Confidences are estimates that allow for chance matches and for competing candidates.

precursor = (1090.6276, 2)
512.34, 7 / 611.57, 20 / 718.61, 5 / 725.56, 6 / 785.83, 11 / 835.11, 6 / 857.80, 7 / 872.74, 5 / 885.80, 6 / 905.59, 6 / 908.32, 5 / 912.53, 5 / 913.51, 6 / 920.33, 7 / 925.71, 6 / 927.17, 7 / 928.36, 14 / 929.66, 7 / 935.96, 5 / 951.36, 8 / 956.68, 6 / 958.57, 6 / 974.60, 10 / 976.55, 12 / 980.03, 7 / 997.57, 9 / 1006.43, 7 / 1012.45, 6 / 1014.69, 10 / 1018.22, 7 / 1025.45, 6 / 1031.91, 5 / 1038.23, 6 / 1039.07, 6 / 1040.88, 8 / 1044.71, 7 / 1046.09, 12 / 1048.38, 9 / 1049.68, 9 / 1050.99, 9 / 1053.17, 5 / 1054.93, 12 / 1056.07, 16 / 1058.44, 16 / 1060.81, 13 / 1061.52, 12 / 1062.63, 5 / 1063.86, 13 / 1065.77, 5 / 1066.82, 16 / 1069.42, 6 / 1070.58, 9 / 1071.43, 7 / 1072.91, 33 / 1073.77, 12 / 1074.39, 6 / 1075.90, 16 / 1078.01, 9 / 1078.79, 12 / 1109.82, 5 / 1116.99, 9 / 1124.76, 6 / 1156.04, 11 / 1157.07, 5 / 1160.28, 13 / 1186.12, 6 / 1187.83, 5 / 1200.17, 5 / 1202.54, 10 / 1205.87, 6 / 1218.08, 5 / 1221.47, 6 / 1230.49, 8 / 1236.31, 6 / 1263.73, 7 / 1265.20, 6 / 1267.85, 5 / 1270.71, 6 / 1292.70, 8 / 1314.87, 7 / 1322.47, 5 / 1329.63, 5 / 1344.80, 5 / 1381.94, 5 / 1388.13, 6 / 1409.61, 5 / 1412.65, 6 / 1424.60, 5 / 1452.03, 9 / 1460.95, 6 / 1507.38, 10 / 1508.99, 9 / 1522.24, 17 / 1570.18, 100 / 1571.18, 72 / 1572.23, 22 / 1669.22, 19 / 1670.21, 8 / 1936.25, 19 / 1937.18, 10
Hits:
#1 EVVAIVPSPSILSGLSLEEIK (90%)
Mods: none; Elemental formula: C99H170N22O32; Monoisotopic mass: 2179.2352 Da; Precursor error: +2.5 ppm; Intensity explained: 25%; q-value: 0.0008; Measured neutral mass: 2179.241 Da
Peak identities: 718.61 = y6, 1570.18 = y15, 785.83 = y15(2+), 1669.22 = y16, 512.34 = b5, 611.57 = b6, 1205.87 = b12, 1187.83 = b12-H2O, 1571.18 = y15 M+1, 1670.21 = y16 M+1

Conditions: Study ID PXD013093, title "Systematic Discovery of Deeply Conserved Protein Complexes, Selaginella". Sample from Selaginella moellendorffii. Recorded for this sample: run type: fraction series; material: green tissue; extract: native protein extract, size exclusion chromatography; fraction: SEC fraction 06. Protease: trypsin. Which instrument? Orbitrap Fusion Lumos. MS2 resolution: low (0.5 m/z tolerance).